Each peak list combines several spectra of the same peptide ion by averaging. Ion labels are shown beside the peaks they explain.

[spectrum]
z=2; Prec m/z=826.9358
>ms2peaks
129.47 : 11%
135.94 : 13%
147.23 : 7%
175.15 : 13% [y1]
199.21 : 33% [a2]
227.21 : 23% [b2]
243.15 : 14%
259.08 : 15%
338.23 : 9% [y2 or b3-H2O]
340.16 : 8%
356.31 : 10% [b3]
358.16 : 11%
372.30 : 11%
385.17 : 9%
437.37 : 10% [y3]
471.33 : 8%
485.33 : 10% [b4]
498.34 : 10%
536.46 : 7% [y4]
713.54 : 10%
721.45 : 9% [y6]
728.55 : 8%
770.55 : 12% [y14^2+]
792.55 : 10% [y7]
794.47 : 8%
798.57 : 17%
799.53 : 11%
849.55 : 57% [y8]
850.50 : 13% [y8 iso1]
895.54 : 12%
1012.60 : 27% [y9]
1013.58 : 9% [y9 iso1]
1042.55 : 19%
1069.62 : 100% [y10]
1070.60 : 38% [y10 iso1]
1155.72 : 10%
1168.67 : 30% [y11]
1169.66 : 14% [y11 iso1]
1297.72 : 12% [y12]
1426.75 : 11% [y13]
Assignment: LLEEVGYGANAVVYR, confident
Theoretical neutral mass: 1651.8570 Da
Explained intensity: 68%
Cleavages seen: 12 of 14
Residues the ladder does not order: N10-A11, V13-Y14

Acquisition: The sample was sourced from Zea mays. Precursor fragmentation: HCD. The fragment scans are low resolution (about ±0.5 m/z).